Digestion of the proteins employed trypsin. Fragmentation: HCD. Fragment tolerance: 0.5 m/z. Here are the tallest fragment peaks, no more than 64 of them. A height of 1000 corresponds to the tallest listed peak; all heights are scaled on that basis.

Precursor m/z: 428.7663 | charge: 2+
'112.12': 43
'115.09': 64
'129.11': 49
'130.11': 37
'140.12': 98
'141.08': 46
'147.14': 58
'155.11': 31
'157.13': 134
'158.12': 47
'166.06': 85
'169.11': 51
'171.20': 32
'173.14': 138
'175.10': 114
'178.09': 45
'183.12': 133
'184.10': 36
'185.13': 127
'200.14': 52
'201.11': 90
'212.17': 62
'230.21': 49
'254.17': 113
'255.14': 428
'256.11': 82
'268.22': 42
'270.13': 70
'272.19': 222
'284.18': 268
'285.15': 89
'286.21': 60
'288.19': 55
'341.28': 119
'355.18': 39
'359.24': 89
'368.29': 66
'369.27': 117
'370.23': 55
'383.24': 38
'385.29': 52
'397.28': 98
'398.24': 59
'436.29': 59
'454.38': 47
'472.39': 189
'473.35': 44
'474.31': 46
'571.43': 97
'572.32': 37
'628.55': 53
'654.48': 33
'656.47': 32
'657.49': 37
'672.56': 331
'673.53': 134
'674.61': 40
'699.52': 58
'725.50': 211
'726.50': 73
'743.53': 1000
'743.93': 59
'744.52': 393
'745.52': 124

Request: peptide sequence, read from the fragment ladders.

For precursor m/z 428.7663 and charge 2+: neutral mass 855.518 Da.

We read the y series from the C-terminus, starting from water plus a proton (19.018):
y1 175.10: +156.08 = R
y ion 474.31: +299.21 = a gap that could be L/I + W
y ion 672.56: +198.25 = a gap that could be P + T, or V + V
y ion 743.53: +70.97 = A
From the end of the y ladder to the whole peptide (MH+): 113.00 = L/I

b series | from N-terminus | start H+ (1.007):
b2 185.13: +184.12 = a gap that could be A + L/I, or P + S
b3 284.18: +99.05 = V
b4 383.24: +99.06 = V
b5 454.38: +71.14 = A
What is left from the last b ion to MH+ less water: 384.13 = a gap, left open

Between the cleavages of b 454.38 and y 175.10, by the precursor mass: 228.05 = a gap that could be D + L/I, or E + V, or M + P, or N + N

Partial sequence: LAVVA<228.05>R. Mass does not tell L from I, so L stands for either.

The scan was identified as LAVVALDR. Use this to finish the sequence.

228.05 = LD (calculated 228.111)
The whole peptide comes to 855.518 Da, against 855.518 measured.

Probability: 0.90
Peaks accounted for:
- 157.13: a2 or y1-H2O
- 175.10: y1
- 185.13: b2
- 272.19: y2-H2O
- 284.18: b3
- 383.24: b4
- 385.29: y3-H2O
- 436.29: b5-H2O
- 454.38: b5
- 474.31: y4
- 672.56: y6
- 673.53: y6 iso1
- 725.50: y7-H2O
- 743.53: y7